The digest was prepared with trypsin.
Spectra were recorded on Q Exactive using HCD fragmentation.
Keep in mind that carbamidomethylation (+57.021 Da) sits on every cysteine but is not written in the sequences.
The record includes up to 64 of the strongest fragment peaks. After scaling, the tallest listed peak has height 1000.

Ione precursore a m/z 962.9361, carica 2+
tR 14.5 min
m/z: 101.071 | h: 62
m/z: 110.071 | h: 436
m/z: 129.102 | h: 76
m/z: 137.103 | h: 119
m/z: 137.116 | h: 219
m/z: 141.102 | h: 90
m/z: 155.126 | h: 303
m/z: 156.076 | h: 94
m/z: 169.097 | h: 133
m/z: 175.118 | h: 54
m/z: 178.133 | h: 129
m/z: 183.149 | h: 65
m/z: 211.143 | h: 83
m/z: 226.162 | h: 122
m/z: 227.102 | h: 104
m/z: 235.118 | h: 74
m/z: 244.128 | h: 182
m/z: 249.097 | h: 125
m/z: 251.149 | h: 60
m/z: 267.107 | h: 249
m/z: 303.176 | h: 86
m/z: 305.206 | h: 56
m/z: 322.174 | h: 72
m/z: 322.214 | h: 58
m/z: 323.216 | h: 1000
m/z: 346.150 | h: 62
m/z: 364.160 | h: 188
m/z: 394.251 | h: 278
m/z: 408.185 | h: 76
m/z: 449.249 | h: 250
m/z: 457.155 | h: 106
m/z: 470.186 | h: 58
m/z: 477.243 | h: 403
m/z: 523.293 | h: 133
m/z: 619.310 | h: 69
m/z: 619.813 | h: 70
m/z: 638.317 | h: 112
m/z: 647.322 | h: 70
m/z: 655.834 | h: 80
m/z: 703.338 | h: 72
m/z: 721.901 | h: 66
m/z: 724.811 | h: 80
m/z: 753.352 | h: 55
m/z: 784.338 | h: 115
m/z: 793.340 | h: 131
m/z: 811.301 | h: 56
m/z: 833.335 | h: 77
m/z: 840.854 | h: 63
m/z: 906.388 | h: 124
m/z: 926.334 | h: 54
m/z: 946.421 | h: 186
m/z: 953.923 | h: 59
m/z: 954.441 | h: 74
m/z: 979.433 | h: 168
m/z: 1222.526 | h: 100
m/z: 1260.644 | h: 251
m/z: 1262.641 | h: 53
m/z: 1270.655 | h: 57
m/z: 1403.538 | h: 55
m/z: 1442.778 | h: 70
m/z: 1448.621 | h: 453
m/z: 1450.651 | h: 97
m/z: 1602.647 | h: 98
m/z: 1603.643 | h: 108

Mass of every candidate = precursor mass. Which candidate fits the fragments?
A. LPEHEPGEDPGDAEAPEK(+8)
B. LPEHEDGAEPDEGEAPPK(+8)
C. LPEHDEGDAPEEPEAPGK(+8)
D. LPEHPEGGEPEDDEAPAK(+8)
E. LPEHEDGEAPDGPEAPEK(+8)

Chosen: D (LPEHPEGGEPEDDEAPAK(+8)). A count of matched b and y ions gives 9 for A, 7 for B, 7 for C, 18 for D and 7 for E.

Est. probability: 99%
Peak annotations: y3+ (323.216); y14+ (1448.621); imm. H (110.071); b4+ (477.243); y1+ (155.126); y4+ (394.251); a4+ (449.249); internal-EH (267.107); y1-H2O+ (137.116); internal-PEH (364.160); b9+ (946.421); y9+ (979.433); y5+ (523.293); internal-AP (169.097); y15++ (793.340); internal-EH-H2O (249.097); y17++ (906.388); y2+ (226.162); y15-H2O++ (784.338); y6+ (638.317); b15+ 13C (1603.643); internal-PEDD (457.155); internal-PE (227.102); y12+ (1222.526); b15+ (1602.647); internal-AP-CO (141.102); b2+ (211.143); y14++ (724.811); internal-HP (235.118); b6+ (703.338); b3-H2O+ (322.174); a2+ (183.149); internal-PEH-H2O (346.150); precursor-H2O++ (953.923); internal-PEGGE (470.186); y3-H2O+ (305.206); y7+ (753.352)